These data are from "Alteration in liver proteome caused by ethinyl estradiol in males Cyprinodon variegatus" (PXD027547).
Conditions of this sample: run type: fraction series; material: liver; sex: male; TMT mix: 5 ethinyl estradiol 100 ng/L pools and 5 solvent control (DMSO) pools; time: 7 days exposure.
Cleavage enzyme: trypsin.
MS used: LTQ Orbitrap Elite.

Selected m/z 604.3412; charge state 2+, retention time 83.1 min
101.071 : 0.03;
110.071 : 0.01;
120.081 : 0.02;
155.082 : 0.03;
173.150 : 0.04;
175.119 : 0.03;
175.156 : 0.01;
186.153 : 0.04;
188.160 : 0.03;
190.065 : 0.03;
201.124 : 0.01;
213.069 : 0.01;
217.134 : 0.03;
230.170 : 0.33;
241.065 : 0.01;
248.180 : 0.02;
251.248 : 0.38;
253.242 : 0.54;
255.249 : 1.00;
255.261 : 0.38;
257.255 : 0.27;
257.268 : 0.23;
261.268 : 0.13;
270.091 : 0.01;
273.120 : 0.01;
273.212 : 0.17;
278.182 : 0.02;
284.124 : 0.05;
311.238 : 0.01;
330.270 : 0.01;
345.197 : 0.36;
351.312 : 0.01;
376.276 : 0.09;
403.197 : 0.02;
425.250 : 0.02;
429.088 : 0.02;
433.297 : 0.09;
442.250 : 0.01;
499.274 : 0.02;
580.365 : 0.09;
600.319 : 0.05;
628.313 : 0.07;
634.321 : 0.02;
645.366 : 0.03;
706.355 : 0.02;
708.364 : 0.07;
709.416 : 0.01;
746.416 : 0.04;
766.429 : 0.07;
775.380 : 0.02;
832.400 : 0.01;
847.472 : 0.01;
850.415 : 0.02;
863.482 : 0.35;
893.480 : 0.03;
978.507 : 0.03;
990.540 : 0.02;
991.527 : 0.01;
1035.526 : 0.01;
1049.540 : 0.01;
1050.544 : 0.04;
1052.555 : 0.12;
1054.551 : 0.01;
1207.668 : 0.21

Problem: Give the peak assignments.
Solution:
- 376.276: y1 +K[TMT6plex]
- 433.297: y2 +G
- 580.365: y3 +F
- 766.429: y5 +GE
- 863.482: y6 +P
- 345.197: b1 +[TMT6plex]-D
- 442.250: b2 +P
- 499.274: b3 +G
- 628.313: b4 +E
- 775.380: b5 +F
- 832.400: b6 +G
- 600.319: a4
- 1207.668: precursor
- 284.124: internal-PGE
- 120.081: imm(F)
- 230.170: tag ion

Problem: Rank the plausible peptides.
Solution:
1. [TMT6plex]-DPGEFGK[TMT6plex] (confident, 99%)

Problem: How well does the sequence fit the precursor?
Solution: Calculated m/z 604.3398 implies an error of +2.3 ppm.

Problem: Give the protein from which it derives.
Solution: Beta-2-microglobulin-like (A0A3Q2CFM1), residues 32 to 38.

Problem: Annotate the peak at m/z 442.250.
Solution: At m/z 442.250: b2, corresponding to the first 2 residues (DP), charge 1+.

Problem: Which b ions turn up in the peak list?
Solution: b1, b2, b3, b4, b5 and b6.